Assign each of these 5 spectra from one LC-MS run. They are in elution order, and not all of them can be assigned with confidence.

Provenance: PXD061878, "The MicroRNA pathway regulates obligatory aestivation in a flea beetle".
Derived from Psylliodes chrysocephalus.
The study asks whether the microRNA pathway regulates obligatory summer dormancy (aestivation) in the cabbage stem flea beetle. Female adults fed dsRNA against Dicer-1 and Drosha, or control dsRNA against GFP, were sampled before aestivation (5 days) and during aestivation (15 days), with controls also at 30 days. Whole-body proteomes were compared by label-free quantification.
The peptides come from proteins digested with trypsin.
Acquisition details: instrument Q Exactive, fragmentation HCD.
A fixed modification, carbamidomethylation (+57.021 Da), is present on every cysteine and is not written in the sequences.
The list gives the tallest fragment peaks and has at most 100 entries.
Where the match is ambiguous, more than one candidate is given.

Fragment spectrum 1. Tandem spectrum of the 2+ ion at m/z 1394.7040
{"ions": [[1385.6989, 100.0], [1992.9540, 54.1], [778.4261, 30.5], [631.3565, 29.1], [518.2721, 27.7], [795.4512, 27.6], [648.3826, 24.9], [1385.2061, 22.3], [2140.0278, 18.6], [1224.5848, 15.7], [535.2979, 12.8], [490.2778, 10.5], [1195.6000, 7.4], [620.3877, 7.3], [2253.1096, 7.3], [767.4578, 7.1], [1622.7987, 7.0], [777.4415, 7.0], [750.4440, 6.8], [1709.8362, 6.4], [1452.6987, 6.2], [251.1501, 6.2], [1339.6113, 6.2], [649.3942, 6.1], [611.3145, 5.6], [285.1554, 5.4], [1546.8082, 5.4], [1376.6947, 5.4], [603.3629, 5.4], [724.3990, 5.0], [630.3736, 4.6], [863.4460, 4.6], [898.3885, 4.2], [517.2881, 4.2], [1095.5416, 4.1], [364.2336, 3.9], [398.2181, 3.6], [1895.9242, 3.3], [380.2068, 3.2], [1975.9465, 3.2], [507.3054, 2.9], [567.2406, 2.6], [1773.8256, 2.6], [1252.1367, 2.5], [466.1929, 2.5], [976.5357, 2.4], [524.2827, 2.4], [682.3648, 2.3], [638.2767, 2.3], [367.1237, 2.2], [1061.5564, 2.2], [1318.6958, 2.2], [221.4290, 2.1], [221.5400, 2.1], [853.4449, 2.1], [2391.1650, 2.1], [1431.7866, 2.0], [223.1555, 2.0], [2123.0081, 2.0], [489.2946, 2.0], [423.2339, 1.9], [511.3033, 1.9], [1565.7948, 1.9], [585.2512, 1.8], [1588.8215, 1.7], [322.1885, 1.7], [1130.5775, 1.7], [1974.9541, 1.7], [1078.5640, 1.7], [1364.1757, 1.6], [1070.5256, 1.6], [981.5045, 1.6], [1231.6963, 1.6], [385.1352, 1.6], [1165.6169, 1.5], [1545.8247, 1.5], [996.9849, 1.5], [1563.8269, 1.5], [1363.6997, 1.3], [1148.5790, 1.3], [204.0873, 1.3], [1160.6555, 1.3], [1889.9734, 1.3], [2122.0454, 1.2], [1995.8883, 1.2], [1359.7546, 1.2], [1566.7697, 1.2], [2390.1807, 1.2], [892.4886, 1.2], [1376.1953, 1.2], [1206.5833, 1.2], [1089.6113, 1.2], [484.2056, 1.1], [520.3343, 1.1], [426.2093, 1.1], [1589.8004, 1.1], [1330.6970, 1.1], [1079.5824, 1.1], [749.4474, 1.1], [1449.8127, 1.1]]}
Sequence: QGVLHLFPWSGIIDENQELSTTFR isolated at M+1
Certainty: firm, 99%
Mods: none
Backbone bonds with an ion: 20 of 23
Order not fixed by the main ion series: Q1-V3, F23-R24
Fragment annotation:
223.1555	int. LH-CO
251.1501	int. LH
285.1554	b3
322.1885	y2
364.2336	int. LHL
398.2181	int. HLF
423.2339	y3
507.3054	a5
511.3033	int. LHLF
517.2881	b5-H2O
518.2721	b5-NH3
524.2827	y4
535.2979	b5
611.3145	y5
620.3877	a6
630.3736	b6-H2O
631.3565	b6-NH3
648.3826	b6
724.3990	y6
767.4578	a7
777.4415	b7-H2O
778.4261	b7-NH3
795.4512	b7
853.4449	y7
981.5045	y8
996.9849	y17²⁺
1061.5564	b9-NH3
1070.5256	y18²⁺
1095.5416	y9
1148.5790	b10-NH3
1165.6169	b10
1195.6000	y20²⁺
1206.5833	y10-H2O
1224.5848	y10
1252.1367	y21²⁺
1318.6958	b12-NH3
1339.6113	y11
1385.2061	precursor-H2O²⁺
1385.6989	precursor-NH3²⁺
1431.7866	b13-NH3
1452.6987	y12
1545.8247	b14-H2O
1546.8082	b14-NH3
1563.8269	b14
1565.7948	y13
1622.7987	y14
1709.8362	y15
1895.9242	y16
1974.9541	y17-H2O
1975.9465	y17-NH3
1992.9540	y17
2122.0454	y18-H2O
2123.0081	y18-NH3
2140.0278	y18
2253.1096	y19
2390.1807	y20
2391.1650	y20 isotope

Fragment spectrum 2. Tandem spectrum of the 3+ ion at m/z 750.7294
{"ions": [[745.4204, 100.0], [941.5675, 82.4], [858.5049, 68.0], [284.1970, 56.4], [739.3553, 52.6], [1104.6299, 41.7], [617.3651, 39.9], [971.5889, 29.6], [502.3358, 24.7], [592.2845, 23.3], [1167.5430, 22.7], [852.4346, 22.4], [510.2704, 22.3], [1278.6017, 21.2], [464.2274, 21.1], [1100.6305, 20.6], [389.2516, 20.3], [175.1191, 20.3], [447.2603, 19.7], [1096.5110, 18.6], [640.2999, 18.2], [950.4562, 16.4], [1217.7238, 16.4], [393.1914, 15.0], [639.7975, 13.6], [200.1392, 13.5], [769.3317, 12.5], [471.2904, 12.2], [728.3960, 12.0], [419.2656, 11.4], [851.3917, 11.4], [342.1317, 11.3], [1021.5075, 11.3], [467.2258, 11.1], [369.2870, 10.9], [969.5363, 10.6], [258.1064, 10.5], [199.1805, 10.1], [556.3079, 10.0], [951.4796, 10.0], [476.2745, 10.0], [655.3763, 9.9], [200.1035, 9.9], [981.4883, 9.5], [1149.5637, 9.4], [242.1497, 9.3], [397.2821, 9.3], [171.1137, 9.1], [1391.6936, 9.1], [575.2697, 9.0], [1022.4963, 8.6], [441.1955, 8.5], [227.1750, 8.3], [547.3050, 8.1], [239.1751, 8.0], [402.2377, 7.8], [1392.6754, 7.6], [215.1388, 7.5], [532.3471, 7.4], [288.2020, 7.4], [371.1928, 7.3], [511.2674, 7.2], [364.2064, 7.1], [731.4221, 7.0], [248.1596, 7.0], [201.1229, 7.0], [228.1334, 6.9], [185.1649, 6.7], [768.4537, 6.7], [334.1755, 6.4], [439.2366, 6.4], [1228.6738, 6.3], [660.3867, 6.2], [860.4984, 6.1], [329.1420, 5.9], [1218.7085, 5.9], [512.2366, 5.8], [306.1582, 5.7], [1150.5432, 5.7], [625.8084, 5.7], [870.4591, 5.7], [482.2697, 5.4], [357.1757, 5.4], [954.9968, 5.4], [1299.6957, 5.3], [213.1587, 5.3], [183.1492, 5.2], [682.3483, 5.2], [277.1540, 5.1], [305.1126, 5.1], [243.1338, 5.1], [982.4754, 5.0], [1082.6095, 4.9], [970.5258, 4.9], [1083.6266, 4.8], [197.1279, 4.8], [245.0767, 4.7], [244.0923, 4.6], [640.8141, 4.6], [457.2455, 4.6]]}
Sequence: AKFYPEDVAQELIQDITLR isolated at M+1
Certainty: firm, 99%
Mods: none
Backbone bonds with an ion: 14 of 18
Order not fixed by the main ion series: A1-K2, F3-Y4, P5-D7
Fragment annotation:
175.1191	y1
200.1392	b2
288.2020	y2
342.1317	int. PED
357.1757	int. IQD
364.2064	y6-H2O²⁺
371.1928	int. QEL
389.2516	y3
439.2366	int. KFY
441.1955	int. PEDV
467.2258	b8-NH3²⁺
502.3358	y4
510.2704	b4
512.2366	int. PEDVA
617.3651	y5
639.7975	b11²⁺
640.2999	b11²⁺ isotope
728.3960	y6-NH3
745.4204	y6
851.3917	b7
858.5049	y7
870.4591	y15²⁺
950.4562	b8
971.5889	y8
981.4883	b17²⁺
1021.5075	b9
1082.6095	y9-H2O
1100.6305	y9
1149.5637	b10
1228.6738	y10
1278.6017	b11
1391.6936	b12

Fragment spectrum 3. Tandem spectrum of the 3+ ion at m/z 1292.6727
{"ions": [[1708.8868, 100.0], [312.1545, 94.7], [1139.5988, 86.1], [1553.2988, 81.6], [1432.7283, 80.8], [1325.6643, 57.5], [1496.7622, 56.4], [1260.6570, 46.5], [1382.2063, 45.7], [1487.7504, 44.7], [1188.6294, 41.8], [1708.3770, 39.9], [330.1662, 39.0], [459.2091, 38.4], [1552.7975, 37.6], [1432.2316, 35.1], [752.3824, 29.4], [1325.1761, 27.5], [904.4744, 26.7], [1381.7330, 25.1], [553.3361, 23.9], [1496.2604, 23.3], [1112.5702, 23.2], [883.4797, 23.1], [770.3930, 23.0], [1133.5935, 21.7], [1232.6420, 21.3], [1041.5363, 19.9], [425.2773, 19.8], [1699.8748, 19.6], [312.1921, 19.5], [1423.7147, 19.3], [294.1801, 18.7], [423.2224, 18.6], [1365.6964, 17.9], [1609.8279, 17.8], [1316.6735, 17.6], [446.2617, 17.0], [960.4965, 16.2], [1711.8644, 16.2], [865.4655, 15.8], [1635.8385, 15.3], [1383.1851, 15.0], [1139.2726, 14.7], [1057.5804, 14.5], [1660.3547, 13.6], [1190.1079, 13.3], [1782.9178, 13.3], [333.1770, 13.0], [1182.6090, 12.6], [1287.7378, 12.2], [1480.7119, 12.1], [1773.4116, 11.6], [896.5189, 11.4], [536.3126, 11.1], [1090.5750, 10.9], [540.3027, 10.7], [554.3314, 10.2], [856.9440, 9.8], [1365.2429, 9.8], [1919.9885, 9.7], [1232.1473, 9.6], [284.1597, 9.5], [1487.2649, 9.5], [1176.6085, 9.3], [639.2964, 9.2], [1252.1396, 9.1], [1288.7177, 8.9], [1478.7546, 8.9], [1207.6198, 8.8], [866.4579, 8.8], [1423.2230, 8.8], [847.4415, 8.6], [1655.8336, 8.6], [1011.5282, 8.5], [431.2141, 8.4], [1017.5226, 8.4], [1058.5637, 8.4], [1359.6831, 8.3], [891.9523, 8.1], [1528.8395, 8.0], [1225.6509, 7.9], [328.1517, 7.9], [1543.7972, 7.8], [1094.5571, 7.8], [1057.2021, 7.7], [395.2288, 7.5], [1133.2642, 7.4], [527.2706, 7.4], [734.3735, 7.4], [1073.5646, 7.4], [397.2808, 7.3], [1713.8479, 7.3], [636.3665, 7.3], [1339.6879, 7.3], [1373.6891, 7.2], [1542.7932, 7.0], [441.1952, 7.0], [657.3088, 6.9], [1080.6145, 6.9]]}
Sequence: DTIEPTLLQ(deam)TLEGSPVFLHAGPFANIAHGSNSIIADK isolated at M+1
Certainty: tentative, 50%
Close rivals: DTIEPTLLQTLEGSPVFLHAGPFANIAHGSNSIIADK isolated at M+2 - tentative, 40%
Either deamidation, or the instrument picked a heavier isotope.
Fragment annotation under the best match:
284.1597	int. SPV
294.1801	int. PTL-H2O
312.1545	b3-H2O
312.1921	int. PTL
328.1517	int. EPT
330.1662	b3
333.1770	y3
425.2773	int. PTLL
431.2141	a4
441.1952	b4-H2O
446.2617	y4
459.2091	b4
639.2964	b6-H2O
657.3088	b6
752.3824	b7-H2O
770.3930	b7
847.4415	y8
865.4655	b8-H2O
883.4797	b8
891.9523	y18²⁺
904.4744	y9
960.4965	y19²⁺
1041.5363	y10
1073.5646	b20-H2O²⁺
1090.5750	y21²⁺
1094.5571	y11-H2O
1112.5702	y11
1182.6090	y34³⁺
1188.6294	y23²⁺
1207.6198	y12-H2O
1225.6509	y12
1232.1473	y24²⁺
1232.6420	y24²⁺ isotope
1252.1396	y25-NH3²⁺
1260.6570	y25²⁺
1316.6735	b25-H2O²⁺
1325.1761	y26²⁺
1325.6643	b25²⁺
1339.6879	y13
1373.6891	b26-NH3²⁺
1381.7330	y27²⁺
1382.2063	b26²⁺
1423.2230	y28-H2O²⁺
1423.7147	y28-NH3²⁺
1432.2316	y28²⁺
1432.7283	y28²⁺ isotope
1487.7504	y29-H2O²⁺
1496.7622	y29²⁺
1553.2988	y30²⁺
1609.8279	y31²⁺
1660.3547	y32²⁺
1699.8748	y33-H2O²⁺
1708.8868	y33²⁺
1711.8644	y17
1773.4116	y34²⁺
1782.9178	y18
1919.9885	y19

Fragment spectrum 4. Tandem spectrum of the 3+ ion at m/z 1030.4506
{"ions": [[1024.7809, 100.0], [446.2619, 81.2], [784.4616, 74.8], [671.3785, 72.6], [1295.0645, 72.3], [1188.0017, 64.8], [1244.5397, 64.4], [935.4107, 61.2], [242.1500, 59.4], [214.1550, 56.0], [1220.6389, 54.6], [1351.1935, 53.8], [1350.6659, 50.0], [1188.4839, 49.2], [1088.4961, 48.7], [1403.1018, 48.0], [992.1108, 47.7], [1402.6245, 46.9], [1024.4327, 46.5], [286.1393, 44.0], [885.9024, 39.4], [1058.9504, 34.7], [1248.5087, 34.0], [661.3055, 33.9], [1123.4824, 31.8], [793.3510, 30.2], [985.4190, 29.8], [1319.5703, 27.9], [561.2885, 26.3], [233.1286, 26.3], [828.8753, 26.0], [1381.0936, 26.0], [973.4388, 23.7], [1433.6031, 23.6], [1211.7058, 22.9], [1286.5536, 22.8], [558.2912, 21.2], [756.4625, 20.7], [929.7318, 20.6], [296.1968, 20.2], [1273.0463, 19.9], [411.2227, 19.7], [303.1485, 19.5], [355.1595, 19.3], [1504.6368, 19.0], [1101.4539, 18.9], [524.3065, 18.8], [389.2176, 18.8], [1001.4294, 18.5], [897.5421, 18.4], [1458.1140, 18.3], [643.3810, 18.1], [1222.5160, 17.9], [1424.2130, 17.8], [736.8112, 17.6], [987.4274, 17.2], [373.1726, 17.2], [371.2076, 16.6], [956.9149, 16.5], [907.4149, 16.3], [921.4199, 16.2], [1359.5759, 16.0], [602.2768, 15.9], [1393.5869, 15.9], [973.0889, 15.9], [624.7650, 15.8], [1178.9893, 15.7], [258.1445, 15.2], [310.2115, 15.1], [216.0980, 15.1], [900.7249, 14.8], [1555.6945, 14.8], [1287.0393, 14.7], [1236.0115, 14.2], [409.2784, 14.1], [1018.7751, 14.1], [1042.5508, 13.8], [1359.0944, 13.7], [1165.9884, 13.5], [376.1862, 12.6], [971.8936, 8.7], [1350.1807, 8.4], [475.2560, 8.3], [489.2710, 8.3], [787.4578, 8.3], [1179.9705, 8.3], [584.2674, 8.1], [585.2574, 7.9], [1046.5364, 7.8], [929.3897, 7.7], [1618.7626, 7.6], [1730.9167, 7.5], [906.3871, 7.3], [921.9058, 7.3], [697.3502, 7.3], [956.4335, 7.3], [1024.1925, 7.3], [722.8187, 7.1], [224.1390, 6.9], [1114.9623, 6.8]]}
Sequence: no peptide assigned

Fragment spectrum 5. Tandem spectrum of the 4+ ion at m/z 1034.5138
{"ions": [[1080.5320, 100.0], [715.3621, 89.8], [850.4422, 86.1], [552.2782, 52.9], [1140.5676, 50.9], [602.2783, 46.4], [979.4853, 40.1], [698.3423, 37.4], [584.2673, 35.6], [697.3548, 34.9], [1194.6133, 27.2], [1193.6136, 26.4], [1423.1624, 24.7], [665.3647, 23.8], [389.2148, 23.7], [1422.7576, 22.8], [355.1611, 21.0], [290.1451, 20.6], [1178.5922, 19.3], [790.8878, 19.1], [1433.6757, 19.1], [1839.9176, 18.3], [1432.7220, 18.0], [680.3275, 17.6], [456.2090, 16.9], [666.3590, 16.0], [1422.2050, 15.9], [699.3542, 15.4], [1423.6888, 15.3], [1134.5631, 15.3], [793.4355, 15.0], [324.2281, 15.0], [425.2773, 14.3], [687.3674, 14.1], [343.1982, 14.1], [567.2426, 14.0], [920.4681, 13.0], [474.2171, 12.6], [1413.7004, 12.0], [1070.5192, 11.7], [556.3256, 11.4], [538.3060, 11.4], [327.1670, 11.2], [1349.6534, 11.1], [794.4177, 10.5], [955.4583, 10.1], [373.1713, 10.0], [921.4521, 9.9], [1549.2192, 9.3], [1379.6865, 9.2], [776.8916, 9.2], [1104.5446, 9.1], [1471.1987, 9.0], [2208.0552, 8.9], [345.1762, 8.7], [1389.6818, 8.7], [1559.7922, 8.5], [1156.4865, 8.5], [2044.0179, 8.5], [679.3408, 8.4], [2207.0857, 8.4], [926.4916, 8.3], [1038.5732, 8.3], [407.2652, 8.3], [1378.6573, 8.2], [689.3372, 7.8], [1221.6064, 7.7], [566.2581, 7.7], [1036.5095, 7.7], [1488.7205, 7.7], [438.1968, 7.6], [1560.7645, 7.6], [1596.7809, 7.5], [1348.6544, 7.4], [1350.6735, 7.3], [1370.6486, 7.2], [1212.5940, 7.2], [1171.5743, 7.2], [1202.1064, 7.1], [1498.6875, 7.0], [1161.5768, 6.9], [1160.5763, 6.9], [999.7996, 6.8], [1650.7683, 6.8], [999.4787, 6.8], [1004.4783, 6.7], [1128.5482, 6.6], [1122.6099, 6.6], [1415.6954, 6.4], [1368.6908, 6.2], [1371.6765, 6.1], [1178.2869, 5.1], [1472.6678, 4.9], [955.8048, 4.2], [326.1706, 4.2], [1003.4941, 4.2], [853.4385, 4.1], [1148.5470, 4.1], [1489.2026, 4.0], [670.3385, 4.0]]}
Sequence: NGSITQIPILTMPNDDITHPIPDLTGYITEGQIYVDR + an aluminium ion in place of three protons (+23.958 Da) (site open)
Certainty: tentative, 40%
Fragment annotation:
290.1451	y2
324.2281	int. IPI
326.1706	int. IPD
343.1982	int. ITQ
355.1611	b4-NH3
389.2148	y3
425.2773	int. PILT
456.2090	b5-NH3
552.2782	y4
584.2673	b6-NH3
665.3647	y5
670.3385	y11-NH3²⁺
697.3548	b7-NH3
698.3423	y12-H2O²⁺
850.4422	y7
920.4681	y16²⁺
979.4853	y8
999.7996	y26³⁺
1080.5320	y9
1193.6136	y10
1194.6133	y10 isotope
1221.6064	y32³⁺
1413.7004	y12
1433.6757	y25²⁺
1839.9176	y16